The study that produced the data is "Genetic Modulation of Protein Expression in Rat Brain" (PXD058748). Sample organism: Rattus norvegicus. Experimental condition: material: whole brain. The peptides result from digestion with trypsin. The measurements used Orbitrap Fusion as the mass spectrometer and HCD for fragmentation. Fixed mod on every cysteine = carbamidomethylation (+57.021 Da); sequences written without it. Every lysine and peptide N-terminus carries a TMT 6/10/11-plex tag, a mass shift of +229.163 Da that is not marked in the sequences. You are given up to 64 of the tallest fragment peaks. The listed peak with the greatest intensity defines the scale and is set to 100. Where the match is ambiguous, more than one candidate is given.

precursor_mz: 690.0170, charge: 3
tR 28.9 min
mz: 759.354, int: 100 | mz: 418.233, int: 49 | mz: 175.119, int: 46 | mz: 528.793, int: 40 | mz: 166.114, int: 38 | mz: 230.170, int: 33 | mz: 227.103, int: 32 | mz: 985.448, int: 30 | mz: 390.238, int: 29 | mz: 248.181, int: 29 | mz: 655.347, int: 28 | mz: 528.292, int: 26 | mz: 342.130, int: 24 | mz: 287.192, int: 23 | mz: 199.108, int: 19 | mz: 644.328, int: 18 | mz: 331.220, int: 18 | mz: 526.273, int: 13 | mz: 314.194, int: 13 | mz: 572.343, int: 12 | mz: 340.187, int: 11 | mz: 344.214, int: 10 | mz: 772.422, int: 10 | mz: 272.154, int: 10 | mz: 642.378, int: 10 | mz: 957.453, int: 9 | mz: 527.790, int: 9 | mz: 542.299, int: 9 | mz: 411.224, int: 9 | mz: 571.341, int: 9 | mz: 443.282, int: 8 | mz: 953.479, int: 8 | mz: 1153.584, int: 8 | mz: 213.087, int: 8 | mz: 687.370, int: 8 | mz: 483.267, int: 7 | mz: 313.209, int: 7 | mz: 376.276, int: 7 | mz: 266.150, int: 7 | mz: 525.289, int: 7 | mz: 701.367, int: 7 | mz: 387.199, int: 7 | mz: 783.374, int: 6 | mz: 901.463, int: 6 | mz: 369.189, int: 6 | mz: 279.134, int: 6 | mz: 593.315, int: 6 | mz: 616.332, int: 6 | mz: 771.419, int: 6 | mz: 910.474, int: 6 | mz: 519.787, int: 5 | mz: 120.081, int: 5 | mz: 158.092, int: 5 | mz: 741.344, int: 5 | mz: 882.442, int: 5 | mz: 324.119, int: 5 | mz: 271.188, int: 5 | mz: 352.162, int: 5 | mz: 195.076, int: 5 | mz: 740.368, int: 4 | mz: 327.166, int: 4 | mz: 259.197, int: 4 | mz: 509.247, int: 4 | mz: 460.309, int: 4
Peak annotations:
175.119 y1+ +R
331.220 y2+ +R
166.114 y2++
272.154 y4++ +PD
542.299 y9++
655.347 y11++ +PE
287.192 b1+ +G
418.233 b2+ +M
644.328 b4+ +PE
759.354 b5+ +D
985.448 b7+ +PE
158.092 y1-NH3+
313.209 y2-H2O+
314.194 y2-NH3+
525.289 y4-H2O+
526.273 y4-NH3+
783.374 y6-NH3+
882.442 y7-NH3+
953.479 y8-NH3+
741.344 b5-H2O+
259.197 a1+
390.238 a2+
616.332 a4+
957.453 a7+
199.108 int(PE-CO)
213.087 int(DP)
227.103 int(PE)
324.119 int(PED-H2O)
340.187 int(PEL)
342.130 int(PED)
369.189 int(PDR)
411.224 int(PELA)
230.170 whole tag
Candidate: GMPEDPELAVQEPDRR (0.99)
PTMs: only the fixed ones | Monoisotopic mass: 2067.0258 Da | From protein: Solute carrier family 25 member 44 (Slc25a44, A6J675) | Residues: 4-19 | Protein's organism: Rattus norvegicus | Order not fixed by the main ion series: P3-E4, P6-E7, L8-E12, P13-D14